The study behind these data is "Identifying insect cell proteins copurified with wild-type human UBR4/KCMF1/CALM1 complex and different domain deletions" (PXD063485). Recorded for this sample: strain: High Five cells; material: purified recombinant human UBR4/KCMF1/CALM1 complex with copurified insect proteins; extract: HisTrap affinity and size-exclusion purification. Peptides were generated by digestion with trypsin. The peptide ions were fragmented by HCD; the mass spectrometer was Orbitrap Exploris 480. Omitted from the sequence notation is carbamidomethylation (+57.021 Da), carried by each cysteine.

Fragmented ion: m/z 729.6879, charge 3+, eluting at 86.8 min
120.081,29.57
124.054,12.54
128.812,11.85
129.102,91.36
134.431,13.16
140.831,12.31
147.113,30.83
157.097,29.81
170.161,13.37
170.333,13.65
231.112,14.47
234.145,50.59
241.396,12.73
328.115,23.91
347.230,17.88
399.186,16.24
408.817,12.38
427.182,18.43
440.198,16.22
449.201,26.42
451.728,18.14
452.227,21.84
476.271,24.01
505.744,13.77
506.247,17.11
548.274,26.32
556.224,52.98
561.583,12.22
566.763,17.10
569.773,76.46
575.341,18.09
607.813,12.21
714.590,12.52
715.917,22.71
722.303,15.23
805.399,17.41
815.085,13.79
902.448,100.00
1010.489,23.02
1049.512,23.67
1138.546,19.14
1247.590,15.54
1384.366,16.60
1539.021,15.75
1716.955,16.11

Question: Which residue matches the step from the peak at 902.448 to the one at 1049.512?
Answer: Peak-to-peak difference 147.064; matches phenylalanine (F), residue mass 147.068.

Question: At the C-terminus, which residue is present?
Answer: That is lysine (K).

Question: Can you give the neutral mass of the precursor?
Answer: 2186.042 Da [(m/z − 1.00728) × 3].

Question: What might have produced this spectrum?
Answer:
1. (+43.01)-IMDHRNSLQFPDDVEISK (85%)

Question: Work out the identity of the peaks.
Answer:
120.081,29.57 imm F
124.054,12.54 none
128.812,11.85 none
129.102,91.36 a1
134.431,13.16 none
140.831,12.31 none
147.113,30.83 y1
157.097,29.81 b1
170.161,13.37 none
170.333,13.65 none
231.112,14.47 none
234.145,50.59 y2
241.396,12.73 none
328.115,23.91 internal-PDD
347.230,17.88 y3
399.186,16.24 none
408.817,12.38 none
427.182,18.43 internal-PDDV
440.198,16.22 b7-H2O++
449.201,26.42 b7++
451.728,18.14 y8++
452.227,21.84 none
476.271,24.01 y4
505.744,13.77 b8++
506.247,17.11 b8++ iso1
548.274,26.32 none
556.224,52.98 internal-PDDVE
561.583,12.22 none
566.763,17.10 none
569.773,76.46 b9++
575.341,18.09 y5
607.813,12.21 none
714.590,12.52 none
715.917,22.71 none
722.303,15.23 none
805.399,17.41 y7
815.085,13.79 none
902.448,100.00 y8
1010.489,23.02 b8
1049.512,23.67 y9
1138.546,19.14 b9
1247.590,15.54 none
1384.366,16.60 none
1539.021,15.75 none
1716.955,16.11 none

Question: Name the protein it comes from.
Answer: Rho-associated protein kinase let-502 (LOC113493196, A0A7E5VF05), residues 292 to 309.

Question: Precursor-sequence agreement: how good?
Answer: The deviation from the calculated m/z of 729.6881 is -0.3 ppm.

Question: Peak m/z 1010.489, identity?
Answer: The peak at m/z 1010.489 is b8: the first 8 residues (IMDHRNSL), charge 1+.